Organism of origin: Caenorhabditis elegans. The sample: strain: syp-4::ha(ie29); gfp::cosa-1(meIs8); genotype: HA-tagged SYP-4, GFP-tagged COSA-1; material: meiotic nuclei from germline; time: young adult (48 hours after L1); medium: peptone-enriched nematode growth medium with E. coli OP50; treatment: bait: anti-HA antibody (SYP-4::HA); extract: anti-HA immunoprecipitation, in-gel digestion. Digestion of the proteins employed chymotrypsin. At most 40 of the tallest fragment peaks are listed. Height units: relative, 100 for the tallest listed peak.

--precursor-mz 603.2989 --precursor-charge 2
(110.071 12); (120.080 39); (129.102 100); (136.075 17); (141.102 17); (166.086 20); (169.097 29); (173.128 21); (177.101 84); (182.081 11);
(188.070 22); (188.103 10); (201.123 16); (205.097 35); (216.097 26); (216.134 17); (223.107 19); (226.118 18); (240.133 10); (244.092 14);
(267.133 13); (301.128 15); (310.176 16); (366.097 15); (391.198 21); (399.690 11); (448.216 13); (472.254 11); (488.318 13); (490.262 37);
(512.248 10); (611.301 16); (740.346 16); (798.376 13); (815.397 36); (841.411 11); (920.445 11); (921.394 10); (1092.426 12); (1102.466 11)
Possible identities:
#1 KDKSNQNPAGF 90%
Modifications: none | Calculated monoisotopic mass: 1204.5836 Da | Share of listed intensity explained: 30% | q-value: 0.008 | Protein match: mRNA export factor rae-1 (rae-1, Q93454) | Order not shown by the fragments: K1-N7, P8-A9
Peaks accounted for: F immonium (120.080), y1 (166.086), y2-H2O (205.097), a2 (216.134), y2 (223.107), b2-H2O (226.118), y4 (391.198), b7-NH3 2+ (399.690), b8-NH3 2+ (448.216), b10-NH3 2+ (512.248), b7-NH3 (798.376), b7 (815.397)